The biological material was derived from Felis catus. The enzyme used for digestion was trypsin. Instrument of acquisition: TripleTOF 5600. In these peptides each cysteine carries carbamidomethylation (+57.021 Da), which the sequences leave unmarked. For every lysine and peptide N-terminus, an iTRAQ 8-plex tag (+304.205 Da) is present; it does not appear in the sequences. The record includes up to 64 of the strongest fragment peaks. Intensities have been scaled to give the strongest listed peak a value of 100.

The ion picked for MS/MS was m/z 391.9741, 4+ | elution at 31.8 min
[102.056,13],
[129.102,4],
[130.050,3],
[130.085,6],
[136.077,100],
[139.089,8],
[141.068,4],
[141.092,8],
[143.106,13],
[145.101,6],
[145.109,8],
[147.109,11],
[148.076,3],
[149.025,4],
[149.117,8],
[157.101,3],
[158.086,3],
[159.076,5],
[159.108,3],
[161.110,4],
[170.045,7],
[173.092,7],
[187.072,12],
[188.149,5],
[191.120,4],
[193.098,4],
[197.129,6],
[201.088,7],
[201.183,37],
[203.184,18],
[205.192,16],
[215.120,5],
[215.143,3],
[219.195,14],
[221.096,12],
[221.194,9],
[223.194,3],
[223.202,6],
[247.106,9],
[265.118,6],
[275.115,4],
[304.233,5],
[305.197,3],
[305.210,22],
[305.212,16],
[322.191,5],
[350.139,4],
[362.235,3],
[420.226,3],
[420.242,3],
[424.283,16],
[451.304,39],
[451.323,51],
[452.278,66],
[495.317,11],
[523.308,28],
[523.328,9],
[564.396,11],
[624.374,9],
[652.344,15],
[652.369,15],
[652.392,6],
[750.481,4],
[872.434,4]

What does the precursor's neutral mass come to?
With 1.00728 as the proton mass, (m/z − 1.00728) × 4 = 1563.867 Da.

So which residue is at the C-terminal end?
The residue is lysine (K).

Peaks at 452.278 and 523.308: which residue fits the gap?
Here the gap is 71.030, a match for alanine (A) with its residue mass of 71.037.

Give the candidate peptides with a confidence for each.
FAEYGEIK
Confidence: near certain, 99%
Not ruled out: none

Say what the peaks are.
451.323 y1; 564.396 y2; 750.481 y4; 452.278 b1; 523.308 b2; 652.369 b3; 872.434 b5; 424.283 a1; 495.317 a2; 624.374 a3; 173.092 AE-28 internal; 201.088 AE internal; 136.077 immonium Y; 305.210 whole tag

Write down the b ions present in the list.
b1, b2, b3 and b5.